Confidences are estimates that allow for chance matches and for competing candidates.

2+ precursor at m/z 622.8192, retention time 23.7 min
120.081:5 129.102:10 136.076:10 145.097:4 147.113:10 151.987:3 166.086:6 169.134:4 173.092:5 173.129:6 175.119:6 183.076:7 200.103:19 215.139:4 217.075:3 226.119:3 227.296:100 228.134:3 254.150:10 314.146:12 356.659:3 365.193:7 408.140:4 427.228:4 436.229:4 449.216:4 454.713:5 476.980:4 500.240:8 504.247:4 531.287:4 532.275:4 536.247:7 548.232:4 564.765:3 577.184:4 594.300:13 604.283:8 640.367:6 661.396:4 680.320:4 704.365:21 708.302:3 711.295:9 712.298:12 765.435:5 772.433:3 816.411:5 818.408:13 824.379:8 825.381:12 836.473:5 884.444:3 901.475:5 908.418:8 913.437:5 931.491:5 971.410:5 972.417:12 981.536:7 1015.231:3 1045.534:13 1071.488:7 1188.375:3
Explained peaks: y(1) (147.113) | y(6) (704.365) | y(7) (818.408) | y(8) (931.491) | y(9) (1045.534) | b(2) (200.103) | b(3) (314.146) | b(4) (427.228) | y(1)-H2O (129.102) | y(6)-CH4SO (640.367) | y(9)-CH4SO (981.536) | b(2)-NH3 (183.076)
Best hit: AQNLNPM[Oxidation]VDVK
Confidence in the match: 0.99
Modified residues: oxidation on M7
Precursor error: +0.6 ppm
From protein: SUMO-activating enzyme subunit 1 (SAE1, Q9UBE0)
Protein's organism: Homo sapiens
Residues the ladder does not order: A1-Q2, P6-V10
Apparently also in the isolation window: ATVM[Oxidation]LYDDGNK [z=2] - b(2) (173.092) | y(5) (548.232) | y(6) (711.295) | y(7) (824.379) | y(8) (971.410)

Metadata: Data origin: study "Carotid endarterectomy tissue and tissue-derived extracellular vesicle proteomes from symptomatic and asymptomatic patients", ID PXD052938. Source organism: Homo sapiens. Cleavage enzyme: trypsin. These are HCD spectra acquired on Orbitrap Exploris 480.